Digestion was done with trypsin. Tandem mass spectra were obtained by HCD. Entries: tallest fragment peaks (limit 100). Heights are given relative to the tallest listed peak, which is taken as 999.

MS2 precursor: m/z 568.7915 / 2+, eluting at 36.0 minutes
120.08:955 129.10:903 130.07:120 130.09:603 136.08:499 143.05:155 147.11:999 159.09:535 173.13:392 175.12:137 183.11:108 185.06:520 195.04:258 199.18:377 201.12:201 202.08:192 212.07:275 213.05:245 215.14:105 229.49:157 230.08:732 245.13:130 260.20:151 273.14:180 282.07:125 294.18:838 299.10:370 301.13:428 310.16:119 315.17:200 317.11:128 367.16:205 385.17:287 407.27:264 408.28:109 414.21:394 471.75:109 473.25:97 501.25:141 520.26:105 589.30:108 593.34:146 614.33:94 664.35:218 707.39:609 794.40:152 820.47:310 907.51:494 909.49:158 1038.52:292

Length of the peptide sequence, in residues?
The peptide is 9 residues long.

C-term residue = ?
It is lysine (K).

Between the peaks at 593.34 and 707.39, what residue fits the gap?
A gap of 114.05 fits asparagine (N), residue mass 114.04.

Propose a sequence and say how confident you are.
DNSINWIFK - 99%

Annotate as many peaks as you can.
immonium F 120.08; y1-H2O 129.10; y1-NH3 130.09; y1 147.11; immonium W 159.09; internal SI-CO 173.13; internal SI-H2O 183.11; internal SI 201.12; a2 202.08; b2-H2O 212.07; b2-NH3 213.05; b2 230.08; internal NW-CO 273.14; y2 294.18; b3-H2O 299.10; internal NW 301.13; internal NSI 315.17; b3 317.11; y3 407.27; internal INW 414.21; internal SINW 501.25; y4 593.34; y5 707.39; y6 820.47; y7 907.51

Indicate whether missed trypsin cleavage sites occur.
Missed cleavages: none.

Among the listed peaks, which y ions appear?
y1, y2, y3, y4, y5, y6 and y7.

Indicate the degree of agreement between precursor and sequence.
The m/z calculates to 568.7904, so the error is +2.0 ppm.